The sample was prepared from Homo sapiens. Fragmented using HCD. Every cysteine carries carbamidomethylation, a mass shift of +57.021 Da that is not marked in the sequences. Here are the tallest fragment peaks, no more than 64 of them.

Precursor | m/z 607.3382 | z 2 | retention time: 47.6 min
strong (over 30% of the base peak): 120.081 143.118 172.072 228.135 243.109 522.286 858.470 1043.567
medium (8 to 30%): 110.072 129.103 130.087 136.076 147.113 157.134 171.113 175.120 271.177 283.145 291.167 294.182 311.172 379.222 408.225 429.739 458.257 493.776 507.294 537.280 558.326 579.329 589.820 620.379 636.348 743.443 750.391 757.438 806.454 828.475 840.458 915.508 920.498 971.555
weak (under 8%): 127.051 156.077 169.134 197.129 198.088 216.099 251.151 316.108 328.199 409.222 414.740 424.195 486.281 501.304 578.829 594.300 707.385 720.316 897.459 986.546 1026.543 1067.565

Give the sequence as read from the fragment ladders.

The neutral mass is 1212.662 Da for the 2+ precursor at m/z 607.3382.

The y ions, taken from the C-terminus, build up from water plus a proton (19.018):
y1 147.113: +128.095 = K
y2 294.182: +147.069 = F
y3 408.225: +114.043 = N
y4 507.294: +99.069 = V
y5 620.379: +113.085 = L/I
y6 757.438: +137.059 = H
y7 828.475: +71.037 = A
y8 915.508: +87.033 = S
y9 986.546: +71.038 = A
y10 1043.567: +57.021 = G
Delta (MH+ - last y): 170.10 = maybe A + V, or G + L/I; order not shown

b ladder, starting at 1.007 for a proton, read from the N-terminus:
b2 171.113: +170.106 = maybe A + V, or G + L/I; order not shown
b3 228.135: +57.022 = G
b ion 594.300: +366.165 = a gap of unknown composition
b ion 707.385: +113.085 = L/I
b ion 806.454: +99.069 = V
b ion 920.498: +114.044 = N
b ion 1067.565: +147.067 = F
The whole peptide (MH+ - H2O) lies 128.09 above the last b ion, matching K

So far the sequence reads (170.106 Da)GASAHLVNFK, with masses in place of the unread parts. Read L as L or I.

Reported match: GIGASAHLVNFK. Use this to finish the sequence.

170.106 = GI (calculated 170.106)
Its calculated mass is 1212.662 Da, and the precursor gives 1212.662.

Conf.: 0.99
Matched peaks: 110.072 = H immonium, 120.081 = F immonium, 129.103 = y1-H2O, 130.087 = y1-NH3, 143.118 = a2, 147.113 = y1, 171.113 = b2, 198.088 = int GAS-H2O, 216.099 = int GAS, 228.135 = b3, 251.151 = int HL, 294.182 = y2, 379.222 = y6 2+, 408.225 = y3, 409.222 = int SAHL, 414.740 = y7 2+, 458.257 = y8 2+, 493.776 = y9 2+, 507.294 = y4, 522.286 = y10 2+, 578.829 = y11 2+, 594.300 = b7, 620.379 = y5, 707.385 = b8, 757.438 = y6, 806.454 = b9, 828.475 = y7, 915.508 = y8, 920.498 = b10, 986.546 = y9, 1026.543 = y10-NH3, 1043.567 = y10, 1067.565 = b11